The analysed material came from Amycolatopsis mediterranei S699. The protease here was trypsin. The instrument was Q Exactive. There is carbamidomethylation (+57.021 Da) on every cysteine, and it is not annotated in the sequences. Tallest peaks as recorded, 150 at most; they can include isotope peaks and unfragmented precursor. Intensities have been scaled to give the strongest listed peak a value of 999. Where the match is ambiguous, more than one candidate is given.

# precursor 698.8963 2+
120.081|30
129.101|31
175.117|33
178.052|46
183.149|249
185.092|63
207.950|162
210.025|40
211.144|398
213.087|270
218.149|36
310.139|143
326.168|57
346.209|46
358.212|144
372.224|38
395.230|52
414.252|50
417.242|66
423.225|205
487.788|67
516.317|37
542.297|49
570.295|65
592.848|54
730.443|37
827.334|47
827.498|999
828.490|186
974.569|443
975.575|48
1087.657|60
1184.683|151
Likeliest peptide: PDPLFPTLVAGAAK (confidence 99%)
Modifications: none | Calculated monoisotopic mass: 1395.7762 Da | Precursor mass error: +1.3 ppm | Matched intensity: 86% | Bond coverage: 9 of 13 | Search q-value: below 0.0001 | Precursor neutral mass: 1395.778 Da | Residues the ladder does not order: P1-D2, T7-L8, G11-A12, A13-K14
Assignments:
y2	218.149
y4	346.209
y5	417.242
y6	516.317
y8	730.443
y9	827.498
y9 2+	414.252
y10	974.569
y10 2+	487.788
y11	1087.657
y12	1184.683
y12 2+	592.848
b2	213.087
b3	310.139
b4	423.225
b5	570.295
y1-H2O	129.101
a2	185.092
a4	395.230
a5	542.297
internal PL-CO	183.149
internal PL	211.144
internal PLF	358.212
imm. F	120.081
y10 isotope	975.575